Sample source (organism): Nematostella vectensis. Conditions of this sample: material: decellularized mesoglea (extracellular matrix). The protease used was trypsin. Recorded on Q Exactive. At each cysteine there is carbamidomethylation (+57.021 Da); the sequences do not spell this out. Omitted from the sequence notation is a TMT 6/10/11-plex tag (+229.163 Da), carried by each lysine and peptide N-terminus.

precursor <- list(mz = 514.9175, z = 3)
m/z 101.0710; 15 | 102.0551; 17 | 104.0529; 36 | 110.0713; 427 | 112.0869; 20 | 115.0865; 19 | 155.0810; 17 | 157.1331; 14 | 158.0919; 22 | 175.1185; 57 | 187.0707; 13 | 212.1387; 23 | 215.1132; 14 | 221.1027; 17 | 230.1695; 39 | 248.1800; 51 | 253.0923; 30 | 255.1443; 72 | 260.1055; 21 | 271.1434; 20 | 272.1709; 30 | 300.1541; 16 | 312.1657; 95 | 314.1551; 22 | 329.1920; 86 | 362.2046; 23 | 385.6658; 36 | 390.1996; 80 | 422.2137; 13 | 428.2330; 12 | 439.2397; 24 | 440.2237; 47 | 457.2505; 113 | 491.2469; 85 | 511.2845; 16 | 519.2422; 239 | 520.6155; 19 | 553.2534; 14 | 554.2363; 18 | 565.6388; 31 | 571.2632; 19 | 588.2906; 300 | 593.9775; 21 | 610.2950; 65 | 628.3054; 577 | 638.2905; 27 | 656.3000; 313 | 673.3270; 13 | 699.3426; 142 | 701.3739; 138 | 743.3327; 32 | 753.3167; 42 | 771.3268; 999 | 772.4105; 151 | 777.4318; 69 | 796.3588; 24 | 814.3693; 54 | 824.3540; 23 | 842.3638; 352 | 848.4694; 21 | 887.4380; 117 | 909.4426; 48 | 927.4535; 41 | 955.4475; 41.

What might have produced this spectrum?
1. CEHDAIMQGPR (99%)

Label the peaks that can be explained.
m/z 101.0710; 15 [immonium Q] | 102.0551; 17 [immonium E] | 104.0529; 36 [immonium M] | 110.0713; 427 [immonium H] | 112.0869; 20 [immonium R-NH3] | 115.0865; 19 [unassigned] | 155.0810; 17 [GP internal] | 157.1331; 14 [unassigned] | 158.0919; 22 [y1-NH3] | 175.1185; 57 [y1] | 187.0707; 13 [DA internal] | 212.1387; 23 [unassigned] | 215.1132; 14 [unassigned] | 221.1027; 17 [unassigned] | 230.1695; 39 [intact tag] | 248.1800; 51 [unassigned] | 253.0923; 30 [HD internal] | 255.1443; 72 [y2-NH3] | 260.1055; 21 [MQ internal] | 271.1434; 20 [unassigned] | 272.1709; 30 [y2] | 300.1541; 16 [DAI internal] | 312.1657; 95 [y3-NH3] | 314.1551; 22 [unassigned] | 329.1920; 86 [y3] | 362.2046; 23 [a1] | 385.6658; 36 [unassigned] | 390.1996; 80 [b1] | 422.2137; 13 [unassigned] | 428.2330; 12 [unassigned] | 439.2397; 24 [y4-H2O] | 440.2237; 47 [y4-NH3] | 457.2505; 113 [y4] | 491.2469; 85 [a2] | 511.2845; 16 [unassigned] | 519.2422; 239 [b2] | 520.6155; 19 [unassigned] | 553.2534; 14 [unassigned] | 554.2363; 18 [unassigned] | 565.6388; 31 [unassigned] | 571.2632; 19 [y5-NH3] | 588.2906; 300 [y5] | 593.9775; 21 [unassigned] | 610.2950; 65 [unassigned] | 628.3054; 577 [a3] | 638.2905; 27 [b3-H2O] | 656.3000; 313 [b3] | 673.3270; 13 [unassigned] | 699.3426; 142 [unassigned] | 701.3739; 138 [y6] | 743.3327; 32 [a4] | 753.3167; 42 [b4-H2O] | 771.3268; 999 [b4] | 772.4105; 151 [y7] | 777.4318; 69 [unassigned] | 796.3588; 24 [unassigned] | 814.3693; 54 [a5] | 824.3540; 23 [b5-H2O] | 842.3638; 352 [b5] | 848.4694; 21 [unassigned] | 887.4380; 117 [y8] | 909.4426; 48 [unassigned] | 927.4535; 41 [a6] | 955.4475; 41 [b6].